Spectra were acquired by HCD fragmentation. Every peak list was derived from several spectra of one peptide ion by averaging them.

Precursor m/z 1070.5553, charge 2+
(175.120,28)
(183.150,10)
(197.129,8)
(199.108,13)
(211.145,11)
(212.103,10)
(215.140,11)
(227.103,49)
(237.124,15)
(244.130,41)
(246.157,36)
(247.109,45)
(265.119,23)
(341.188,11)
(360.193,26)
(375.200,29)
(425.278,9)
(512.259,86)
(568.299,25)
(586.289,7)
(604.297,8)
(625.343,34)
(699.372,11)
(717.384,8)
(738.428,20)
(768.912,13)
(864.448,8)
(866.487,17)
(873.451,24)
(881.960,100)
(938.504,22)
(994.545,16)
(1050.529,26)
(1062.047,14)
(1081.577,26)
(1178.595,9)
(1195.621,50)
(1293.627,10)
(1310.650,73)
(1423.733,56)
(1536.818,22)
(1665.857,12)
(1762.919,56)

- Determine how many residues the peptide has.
  18 amino acid residues.

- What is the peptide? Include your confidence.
  YTLPELLDNSQQLIHEAR, probability 99%

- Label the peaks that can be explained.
  175.120 -> y1, 246.157 -> y2, 375.200 -> y3, 512.259 -> y4, 625.343 -> y5, 738.428 -> y6, 866.487 -> y7, 994.545 -> y8, 1081.577 -> y9, 1195.621 -> y10, 1310.650 -> y11, 1423.733 -> y12, 1536.818 -> y13, 768.912 -> y13 2+, 1665.857 -> y14, 1762.919 -> y15, 881.960 -> y15 2+, 938.504 -> y16 2+, 265.119 -> b2, 604.297 -> b5, 717.384 -> b6, 1178.595 -> y10-NH3, 1293.627 -> y11-NH3, 873.451 -> y15-NH3 2+, 247.109 -> b2-H2O, 360.193 -> b3-H2O, 586.289 -> b5-H2O, 699.372 -> b6-H2O, 237.124 -> a2, 1062.047 -> parent-NH3 2+, 183.150 -> int LP-CO, 197.129 -> int TL-H2O, 199.108 -> int PE-CO, 211.145 -> int LP, 215.140 -> int TL, 227.103 -> int PE, 568.299 -> int PELLD

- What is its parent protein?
  DNA-binding and peroxide stress resistance protein YaaA (yaaA, P0A8I3), residues 22 to 39.

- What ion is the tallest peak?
  m/z 881.960 corresponds to y15 2+, i.e. the last 15 residues (PELLDNSQQLIHEAR), charge 2+.

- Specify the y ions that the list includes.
  y1, y2, y3, y4, y5, y6, y7, y8, y9, y10, y11, y12, y13, y14, y15 and y16.

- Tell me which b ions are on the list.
  b2, b5 and b6.